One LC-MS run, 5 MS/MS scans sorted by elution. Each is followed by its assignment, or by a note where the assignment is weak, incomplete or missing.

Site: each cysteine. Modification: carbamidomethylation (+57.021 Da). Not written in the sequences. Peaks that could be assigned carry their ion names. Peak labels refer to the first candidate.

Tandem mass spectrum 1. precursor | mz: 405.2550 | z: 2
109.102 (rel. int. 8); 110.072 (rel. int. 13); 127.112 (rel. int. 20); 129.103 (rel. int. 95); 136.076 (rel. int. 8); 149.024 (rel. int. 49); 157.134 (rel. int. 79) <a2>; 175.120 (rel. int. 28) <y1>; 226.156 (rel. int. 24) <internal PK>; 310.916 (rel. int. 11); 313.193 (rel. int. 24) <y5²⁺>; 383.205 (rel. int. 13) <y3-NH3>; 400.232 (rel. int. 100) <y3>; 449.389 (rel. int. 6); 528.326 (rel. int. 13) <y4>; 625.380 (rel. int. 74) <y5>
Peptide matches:
1. ALPKPQR | 0.98

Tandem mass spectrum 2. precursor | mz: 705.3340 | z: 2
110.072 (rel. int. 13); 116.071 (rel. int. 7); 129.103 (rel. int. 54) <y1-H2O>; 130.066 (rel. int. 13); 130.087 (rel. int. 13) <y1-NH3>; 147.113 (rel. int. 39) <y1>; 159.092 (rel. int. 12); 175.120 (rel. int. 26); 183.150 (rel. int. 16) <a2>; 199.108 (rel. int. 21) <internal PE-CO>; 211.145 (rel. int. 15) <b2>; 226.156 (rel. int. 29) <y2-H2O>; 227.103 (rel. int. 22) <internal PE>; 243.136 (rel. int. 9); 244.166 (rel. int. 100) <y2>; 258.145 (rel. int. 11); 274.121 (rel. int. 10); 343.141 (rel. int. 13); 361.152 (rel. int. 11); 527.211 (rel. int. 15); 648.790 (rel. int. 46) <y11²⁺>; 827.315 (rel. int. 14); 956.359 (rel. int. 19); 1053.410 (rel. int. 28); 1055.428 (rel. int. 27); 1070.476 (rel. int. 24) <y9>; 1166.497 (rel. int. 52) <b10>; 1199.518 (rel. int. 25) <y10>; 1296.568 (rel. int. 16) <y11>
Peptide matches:
1. LPECEAVCGKPK + a sodium ion in place of a proton (+21.982 Da) (site open) | 0.40
2. something unlisted | 0.60

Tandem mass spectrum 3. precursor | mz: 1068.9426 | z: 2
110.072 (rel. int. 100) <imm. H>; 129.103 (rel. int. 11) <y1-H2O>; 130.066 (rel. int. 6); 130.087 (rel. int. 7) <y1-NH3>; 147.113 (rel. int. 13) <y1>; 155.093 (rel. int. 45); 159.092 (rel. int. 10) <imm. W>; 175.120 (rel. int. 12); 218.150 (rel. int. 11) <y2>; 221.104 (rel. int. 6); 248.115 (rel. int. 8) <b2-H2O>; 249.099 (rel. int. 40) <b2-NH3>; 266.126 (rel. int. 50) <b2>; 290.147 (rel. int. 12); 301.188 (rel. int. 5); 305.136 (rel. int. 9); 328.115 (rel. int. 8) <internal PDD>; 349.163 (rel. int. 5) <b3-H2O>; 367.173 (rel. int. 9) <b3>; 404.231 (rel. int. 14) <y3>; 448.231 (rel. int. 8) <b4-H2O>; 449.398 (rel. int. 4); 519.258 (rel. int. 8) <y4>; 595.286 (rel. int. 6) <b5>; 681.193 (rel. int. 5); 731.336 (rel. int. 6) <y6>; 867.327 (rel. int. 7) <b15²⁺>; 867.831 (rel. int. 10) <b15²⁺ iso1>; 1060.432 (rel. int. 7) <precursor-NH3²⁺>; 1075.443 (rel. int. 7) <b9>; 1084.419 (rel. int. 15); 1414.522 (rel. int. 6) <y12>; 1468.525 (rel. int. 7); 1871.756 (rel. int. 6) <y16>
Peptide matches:
1. HQTVEQNTDGCNPDDWAK with a sodium ion in place of a proton (+21.982 Da) (unlocalised) | 0.90

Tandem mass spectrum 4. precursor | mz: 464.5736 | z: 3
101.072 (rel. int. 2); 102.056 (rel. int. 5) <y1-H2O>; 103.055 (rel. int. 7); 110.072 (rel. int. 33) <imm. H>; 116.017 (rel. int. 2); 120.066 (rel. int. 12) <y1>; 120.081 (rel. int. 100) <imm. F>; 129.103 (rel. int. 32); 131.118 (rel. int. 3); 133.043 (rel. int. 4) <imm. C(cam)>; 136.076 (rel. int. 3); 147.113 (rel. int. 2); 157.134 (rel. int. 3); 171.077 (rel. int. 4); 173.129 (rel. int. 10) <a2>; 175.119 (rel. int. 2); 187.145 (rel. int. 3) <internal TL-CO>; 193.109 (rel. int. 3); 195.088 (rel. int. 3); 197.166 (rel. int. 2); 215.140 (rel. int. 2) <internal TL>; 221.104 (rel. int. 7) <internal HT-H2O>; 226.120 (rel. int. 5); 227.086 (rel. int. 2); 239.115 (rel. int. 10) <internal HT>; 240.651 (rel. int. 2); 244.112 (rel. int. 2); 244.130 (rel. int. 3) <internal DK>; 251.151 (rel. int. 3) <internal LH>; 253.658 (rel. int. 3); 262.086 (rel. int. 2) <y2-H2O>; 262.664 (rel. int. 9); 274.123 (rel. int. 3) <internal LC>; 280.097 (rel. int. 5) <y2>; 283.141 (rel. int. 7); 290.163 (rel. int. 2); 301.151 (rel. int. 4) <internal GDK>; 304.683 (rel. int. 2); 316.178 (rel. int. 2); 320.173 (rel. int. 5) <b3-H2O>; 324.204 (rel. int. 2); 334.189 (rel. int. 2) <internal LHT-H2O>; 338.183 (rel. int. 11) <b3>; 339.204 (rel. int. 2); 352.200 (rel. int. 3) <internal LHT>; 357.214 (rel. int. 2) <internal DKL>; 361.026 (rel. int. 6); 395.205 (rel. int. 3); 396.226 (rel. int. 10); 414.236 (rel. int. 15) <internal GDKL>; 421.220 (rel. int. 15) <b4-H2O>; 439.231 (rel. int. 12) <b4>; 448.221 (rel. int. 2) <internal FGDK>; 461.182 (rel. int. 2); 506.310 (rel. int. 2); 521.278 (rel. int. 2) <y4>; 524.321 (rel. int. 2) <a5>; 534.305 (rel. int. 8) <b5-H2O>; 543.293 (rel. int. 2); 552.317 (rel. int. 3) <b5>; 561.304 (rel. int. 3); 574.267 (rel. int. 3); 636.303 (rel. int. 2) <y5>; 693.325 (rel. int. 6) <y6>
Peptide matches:
1. SLHTLFGDKLCT | 0.99

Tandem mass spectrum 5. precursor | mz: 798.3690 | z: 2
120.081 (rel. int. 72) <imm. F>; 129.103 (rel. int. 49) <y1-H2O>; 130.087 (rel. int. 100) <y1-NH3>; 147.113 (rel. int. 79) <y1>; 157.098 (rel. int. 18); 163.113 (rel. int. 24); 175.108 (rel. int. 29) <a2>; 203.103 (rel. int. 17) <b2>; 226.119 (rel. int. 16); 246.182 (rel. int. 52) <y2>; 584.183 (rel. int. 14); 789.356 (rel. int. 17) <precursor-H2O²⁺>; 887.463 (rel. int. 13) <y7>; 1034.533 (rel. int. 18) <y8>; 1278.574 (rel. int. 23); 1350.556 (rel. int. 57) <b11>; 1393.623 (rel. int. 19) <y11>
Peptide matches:
1. TTDEDFPLFFDVK, carrying a sodium ion in place of a proton (+21.982 Da) at an undetermined site | 0.40
2. something unlisted | 0.60

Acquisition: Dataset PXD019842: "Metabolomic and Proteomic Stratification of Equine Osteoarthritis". In terms of species, the sample is from Equus caballus. Experimental condition: material: synovial fluid; extract: native (no depletion). Digestion: trypsin. Acquisition instrument: Q Exactive.